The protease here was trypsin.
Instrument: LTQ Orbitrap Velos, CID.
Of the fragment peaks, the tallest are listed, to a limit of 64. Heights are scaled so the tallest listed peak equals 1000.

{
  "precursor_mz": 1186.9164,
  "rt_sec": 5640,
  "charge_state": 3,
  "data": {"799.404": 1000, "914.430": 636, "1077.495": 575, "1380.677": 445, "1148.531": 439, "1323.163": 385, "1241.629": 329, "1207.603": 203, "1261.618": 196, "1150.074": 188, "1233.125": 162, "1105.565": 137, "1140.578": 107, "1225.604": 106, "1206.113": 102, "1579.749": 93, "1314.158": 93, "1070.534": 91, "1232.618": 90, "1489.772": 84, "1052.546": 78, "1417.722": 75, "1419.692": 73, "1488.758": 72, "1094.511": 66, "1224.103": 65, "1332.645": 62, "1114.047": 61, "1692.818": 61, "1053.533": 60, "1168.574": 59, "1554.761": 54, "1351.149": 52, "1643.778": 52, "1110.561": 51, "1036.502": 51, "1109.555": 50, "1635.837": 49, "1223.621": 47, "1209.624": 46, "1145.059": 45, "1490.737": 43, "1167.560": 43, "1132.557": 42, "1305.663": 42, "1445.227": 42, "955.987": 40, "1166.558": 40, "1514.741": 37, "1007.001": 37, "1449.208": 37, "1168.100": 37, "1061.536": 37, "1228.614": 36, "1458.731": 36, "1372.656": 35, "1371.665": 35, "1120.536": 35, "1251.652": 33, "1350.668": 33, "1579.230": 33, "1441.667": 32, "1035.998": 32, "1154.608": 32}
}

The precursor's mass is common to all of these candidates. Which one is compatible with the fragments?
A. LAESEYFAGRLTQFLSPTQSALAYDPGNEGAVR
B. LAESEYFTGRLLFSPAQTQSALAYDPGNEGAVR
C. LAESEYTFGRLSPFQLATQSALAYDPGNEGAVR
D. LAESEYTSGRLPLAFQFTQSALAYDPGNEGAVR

The answer is D, LAESEYTSGRLPLAFQFTQSALAYDPGNEGAVR. Looking at matched b and y ions, we get 17 for A, 17 for B, 17 for C and 23 for D.

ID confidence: confident
Labelled peaks: {"799.40": "y8", "914.43": "y9", "955.99": "b17²⁺", "1036.00": "y19²⁺", "1036.50": "y19²⁺ iso1", "1061.54": "b19-H2O²⁺", "1070.53": "b19²⁺", "1077.50": "y10", "1094.51": "b10", "1114.05": "b20²⁺", "1140.58": "b21-H2O²⁺", "1148.53": "y11", "1167.56": "y22-H2O²⁺", "1206.11": "b22²⁺", "1207.60": "b11", "1224.10": "y23-H2O²⁺", "1232.62": "b23-H2O²⁺", "1233.13": "y23²⁺", "1241.63": "b23²⁺", "1261.62": "y12", "1314.16": "b24-H2O²⁺", "1323.16": "b24²⁺", "1332.65": "y13", "1371.67": "b25-H2O²⁺", "1380.68": "b25²⁺", "1417.72": "b13", "1419.69": "y14", "1449.21": "b27-NH3²⁺", "1488.76": "b14", "1489.77": "b14 iso1", "1514.74": "b28²⁺", "1635.84": "b15", "1692.82": "b32²⁺"}